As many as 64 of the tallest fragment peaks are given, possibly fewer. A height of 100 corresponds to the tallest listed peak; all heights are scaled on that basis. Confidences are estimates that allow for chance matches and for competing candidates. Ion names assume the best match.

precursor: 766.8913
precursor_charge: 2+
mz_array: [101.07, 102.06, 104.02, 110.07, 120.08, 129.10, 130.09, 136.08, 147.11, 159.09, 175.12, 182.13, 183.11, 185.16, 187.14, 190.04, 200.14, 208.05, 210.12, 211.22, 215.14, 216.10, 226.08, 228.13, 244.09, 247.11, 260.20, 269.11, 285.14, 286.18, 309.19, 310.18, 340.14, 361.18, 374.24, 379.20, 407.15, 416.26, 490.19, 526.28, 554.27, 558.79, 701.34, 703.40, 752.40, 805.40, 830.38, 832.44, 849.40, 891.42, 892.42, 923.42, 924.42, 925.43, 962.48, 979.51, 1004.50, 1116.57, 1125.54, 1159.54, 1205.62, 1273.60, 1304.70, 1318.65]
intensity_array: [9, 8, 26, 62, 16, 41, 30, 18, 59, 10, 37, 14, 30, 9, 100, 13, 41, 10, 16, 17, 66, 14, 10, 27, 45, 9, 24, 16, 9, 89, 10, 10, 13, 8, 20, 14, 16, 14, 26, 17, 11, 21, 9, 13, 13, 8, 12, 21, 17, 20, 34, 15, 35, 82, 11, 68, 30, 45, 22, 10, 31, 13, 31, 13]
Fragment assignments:
y1 +K: 147.11
y2 +L: 260.20
y3 +N: 374.24
y6 +SLE: 703.40
y7 +E: 832.44
y8 +F: 979.51
y9 +H: 1116.57
y9++: 558.79
y11 +AM: 1318.65
b2 +TL: 215.14
b3 +A: 286.18
b5 +MH: 554.27
b6 +F: 701.34
b7 +E: 830.38
b10 +SLE: 1159.54
b11 +N: 1273.60
y1-H2O: 129.10
y1-NH3: 130.09
y8-NH3: 962.48
a2: 187.14
a5: 526.28
int NL-CO: 200.14
int EN-CO: 216.10
int EN-H2O: 226.08
int NL: 228.13
int EN: 244.09
int MH: 269.11
int HF: 285.14
int AMH: 340.14
E immonium: 102.06
H immonium: 110.07
F immonium: 120.08
Proposed peptide: TLAMHFESLENLK [0.99]
Modified residues: none; Formula: C68H109N17O21S; Calculated monoisotopic mass: 1531.7705 Da; Precursor error: -1.6 ppm; Intensity explained: 59%; Backbone bonds with an ion: 9 of 12; Species: Bacillus subtilis

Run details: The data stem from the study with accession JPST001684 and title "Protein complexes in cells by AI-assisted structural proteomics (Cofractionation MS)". Organism of origin: Bacillus subtilis subsp. subtilis str. 168. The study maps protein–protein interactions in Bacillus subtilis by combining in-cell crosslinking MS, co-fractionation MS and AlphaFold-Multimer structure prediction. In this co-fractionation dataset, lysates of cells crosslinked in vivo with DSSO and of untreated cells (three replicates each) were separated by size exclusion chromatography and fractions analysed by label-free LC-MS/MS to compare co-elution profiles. B. subtilis 168 cells crosslinked in cell with DSSO or untreated, lysed, native size-exclusion co-fractionation, trypsin digestion, C18 cleanup; label-free LC-MS/MS on Q Exactive HF with Ultimate 3000, 90 min gradient; MaxQuant peak lists. Sample details: strain: 168. The protein sample was treated with trypsin for digestion.